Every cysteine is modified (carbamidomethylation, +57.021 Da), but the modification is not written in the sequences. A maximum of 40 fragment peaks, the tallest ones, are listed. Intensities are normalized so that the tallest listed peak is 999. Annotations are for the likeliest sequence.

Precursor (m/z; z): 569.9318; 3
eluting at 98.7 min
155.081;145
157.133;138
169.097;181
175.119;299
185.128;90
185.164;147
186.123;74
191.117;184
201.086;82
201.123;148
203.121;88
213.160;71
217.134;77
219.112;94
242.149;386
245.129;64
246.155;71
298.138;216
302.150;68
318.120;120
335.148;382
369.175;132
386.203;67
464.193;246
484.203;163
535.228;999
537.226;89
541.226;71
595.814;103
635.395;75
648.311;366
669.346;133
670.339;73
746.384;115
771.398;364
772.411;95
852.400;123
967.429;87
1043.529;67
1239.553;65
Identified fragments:
mz,ion
157.133,IA-CO internal
169.097,PA internal
175.119,y1
185.128,IA internal
201.086,AE internal
242.149,b3
298.138,PAE internal
302.150,GIM internal
318.120,y2-NH3
335.148,y2
369.175,PAEA internal
464.193,y3
484.203,PAEAD internal
535.228,y4
541.226,PAEADG internal
648.311,y5
852.400,y7
967.429,y8
Possible peptides: {"AGIMPAEADGFIAECR": 0.99}
PTMs: only the fixed ones | Molecular formula: C72H114N20O24S2 | Theoretical neutral mass: 1706.7756 Da | Mass error: -1.2 ppm | Bonds covered: 8 of 15 | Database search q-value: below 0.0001 | From protein: Pyridoxal phosphate homeostasis protein (SPO3429, Q5LMY3) | Residues: 145-160 | Protein's organism: Ruegeria pomeroyi | Observed mass: 1706.774 Da | Order taken from the database: A1-I3, M4-A8, G10-F11

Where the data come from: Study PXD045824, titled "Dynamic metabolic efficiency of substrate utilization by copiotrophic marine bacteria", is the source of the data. The study covers Alteromonas macleodii and Ruegeria pomeroyi DSS-3. Recorded for this sample: strain: DSS-3; material: cells; medium: acetate. Cleaved with trypsin. Mass spectrometer used: Orbitrap Fusion.